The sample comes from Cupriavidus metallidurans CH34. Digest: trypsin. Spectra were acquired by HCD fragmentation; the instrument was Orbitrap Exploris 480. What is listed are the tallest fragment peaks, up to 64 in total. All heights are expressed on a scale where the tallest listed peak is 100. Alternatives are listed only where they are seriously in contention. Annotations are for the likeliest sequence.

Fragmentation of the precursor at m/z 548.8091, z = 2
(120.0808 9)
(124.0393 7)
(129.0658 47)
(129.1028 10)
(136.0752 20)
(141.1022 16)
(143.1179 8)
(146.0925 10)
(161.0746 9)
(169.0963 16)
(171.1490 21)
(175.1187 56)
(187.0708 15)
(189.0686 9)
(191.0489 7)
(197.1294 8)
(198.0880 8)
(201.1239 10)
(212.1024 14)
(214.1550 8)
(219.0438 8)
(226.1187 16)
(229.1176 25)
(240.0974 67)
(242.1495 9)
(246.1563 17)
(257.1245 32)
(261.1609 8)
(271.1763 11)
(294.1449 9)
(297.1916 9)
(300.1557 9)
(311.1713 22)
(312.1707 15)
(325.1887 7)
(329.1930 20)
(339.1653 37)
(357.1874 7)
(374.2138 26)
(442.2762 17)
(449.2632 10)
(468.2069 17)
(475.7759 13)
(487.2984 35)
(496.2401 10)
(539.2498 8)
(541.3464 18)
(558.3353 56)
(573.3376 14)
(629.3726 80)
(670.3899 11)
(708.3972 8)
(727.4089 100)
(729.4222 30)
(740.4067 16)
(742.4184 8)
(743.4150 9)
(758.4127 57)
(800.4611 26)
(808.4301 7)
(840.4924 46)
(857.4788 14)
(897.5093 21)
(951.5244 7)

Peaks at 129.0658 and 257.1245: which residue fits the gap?
The peaks are 128.0587 apart, matching glutamine (Q) with residue mass 128.0586.

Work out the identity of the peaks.
b2: 129.0658
y1: 175.1187
b3-NH3: 240.0974
b3: 257.1245
y5++: 271.1763
int(LGE): 300.1557
y3: 329.1930
y4: 442.2762
y9-H2O++: 475.7759
b6-NH3: 539.2498
y5: 541.3464
y6: 670.3899
y7: 727.4089
y8: 840.4924
y9-NH3: 951.5244

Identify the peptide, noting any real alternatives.
GAQLGEVLGPR - near certain
Further peaks fit a co-eluting peptide: VVPAGVVEVAR, 2+, precursor 548.33. Ions: y2 246.1563, y5 573.3376, y7 729.4222, y8 800.4611, y9 897.5093